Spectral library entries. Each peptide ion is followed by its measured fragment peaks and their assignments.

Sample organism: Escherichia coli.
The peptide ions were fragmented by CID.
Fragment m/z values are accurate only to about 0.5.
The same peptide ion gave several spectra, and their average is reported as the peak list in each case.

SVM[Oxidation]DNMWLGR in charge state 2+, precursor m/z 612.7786
232.2: 268 y2
263.2: 53
345.2: 209 y3
507.6: 61
519.8: 1000 y8^2
531.3: 405 y4
532.5: 63
545.0: 51 b5-H2O
545.8: 60
563.2: 57 b5
569.3: 64 y9^2
572.2: 92
580.7: 67
581.4: 69
586.3: 121
587.1: 59
589.9: 67
591.0: 78
595.1: 157
598.9: 125
600.4: 68
601.1: 57
603.5: 440 parent-H2O^2
662.3: 109 y5
675.9: 64
677.0: 108
694.1: 181 b6
708.0: 47
776.1: 142 y6
777.4: 47
815.3: 52
862.2: 72 b7-H2O
863.2: 113 b7-NH3
891.3: 278 y7
892.4: 79 y7 isotope
976.3: 198 b8-NH3
977.4: 92 b8-NH3 isotope
992.8: 59
1038.3: 221 y8
1039.2: 114 y8 isotope
Conf.: secure

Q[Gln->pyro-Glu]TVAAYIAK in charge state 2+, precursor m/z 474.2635
175.1: 18
218.3: 20 y2
294.2: 69 b3-H2O
312.2: 59 b3
331.3: 160 y3
355.2: 59 a4
365.3: 25 b4-H2O
368.4: 46 y7^2
381.7: 41
383.3: 683 b4
389.2: 18
408.8: 23
409.4: 19
411.3: 23
417.8: 25
421.8: 19
426.3: 52 a5
430.2: 21
436.4: 60
438.1: 35
439.2: 25
443.3: 19
446.1: 22
448.6: 18
494.3: 1000 y4
524.1: 19
565.3: 411 y5
579.3: 18
586.2: 20
587.4: 20
593.3: 25
617.3: 206 b6
636.4: 165 y6
637.3: 19 y6 isotope
642.3: 32
686.5: 23
689.3: 26
730.3: 74 b7
762.5: 27
801.5: 54 b8
Conf.: secure

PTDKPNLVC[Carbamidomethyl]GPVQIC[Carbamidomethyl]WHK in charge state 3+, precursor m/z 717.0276
419.4: 158
442.3: 155 b4
534.4: 277 y8^2
562.9: 336 y9^2
630.4: 331 y4
634.1: 145
634.6: 148
643.1: 541 y10^2
644.0: 157
682.5: 188
688.3: 999
689.0: 380
692.4: 152 y11^2
699.4: 175
703.9: 199 b13^2
705.4: 296
743.4: 235 y5
766.4: 190 b7
854.6: 1000 y14^2
855.4: 454
865.5: 385 b8
866.5: 173 b8 isotope
871.4: 299 y6
918.7: 330 y15^2
919.7: 155
976.3: 380 y16^2
977.2: 160
1002.2: 364 b17^2
1003.3: 152
1025.5: 183 b9
1026.5: 227 y17^2
1027.3: 147
1031.8: 747
1032.7: 283
1067.5: 205 y8
1082.5: 164 b10
1124.5: 261 y9
1125.5: 160 y9 isotope
1284.5: 244 y10
1285.6: 168 y10 isotope
Conf.: secure